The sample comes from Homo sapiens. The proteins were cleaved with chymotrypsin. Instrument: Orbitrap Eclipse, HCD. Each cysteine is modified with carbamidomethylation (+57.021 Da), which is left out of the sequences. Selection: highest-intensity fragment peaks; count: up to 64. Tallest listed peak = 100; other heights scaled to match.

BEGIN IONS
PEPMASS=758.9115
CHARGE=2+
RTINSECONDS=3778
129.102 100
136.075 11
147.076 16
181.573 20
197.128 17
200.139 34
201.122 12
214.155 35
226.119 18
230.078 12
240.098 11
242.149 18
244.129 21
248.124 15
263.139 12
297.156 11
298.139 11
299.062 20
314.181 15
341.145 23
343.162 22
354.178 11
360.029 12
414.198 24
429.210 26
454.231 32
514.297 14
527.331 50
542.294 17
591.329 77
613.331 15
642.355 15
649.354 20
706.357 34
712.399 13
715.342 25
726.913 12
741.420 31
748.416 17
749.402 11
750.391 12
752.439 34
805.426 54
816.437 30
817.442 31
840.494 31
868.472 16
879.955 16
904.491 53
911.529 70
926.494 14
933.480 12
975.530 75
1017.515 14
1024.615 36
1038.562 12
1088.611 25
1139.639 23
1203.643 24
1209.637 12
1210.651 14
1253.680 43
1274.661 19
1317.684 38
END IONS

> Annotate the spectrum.
200.139 b2, 297.156 b3-NH3, 314.181 b3, 343.162 int NDL, 414.198 int NDLA, 429.210 b4, 514.297 a5, 527.331 y5-CH4SO, 542.294 b5, 591.329 y5, 613.331 b6, 642.355 y6-CH4SO, 706.357 y6, 712.399 b7, 726.913 p-CH4SO^2, 750.391 p-NH3^2, 805.426 y7, 840.494 y8-CH4SO, 904.491 y8, 911.529 y9-CH4SO, 926.494 b9, 975.530 y9, 1024.615 y10-CH4SO, 1088.611 y10, 1139.639 y11-CH4SO, 1203.643 y11, 1253.680 y12-CH4SO, 1317.684 y12

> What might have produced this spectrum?
AKNDLAVVDVRIGM(ox) - very strong, 99%

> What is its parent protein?
Nucleolin (NCL, P19338), residues 332 to 345.

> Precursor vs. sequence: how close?
The calculated value is m/z 758.9112, and the resulting error is +0.4 ppm.

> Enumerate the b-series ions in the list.
b2, b3, b4, b5, b6, b7 and b9.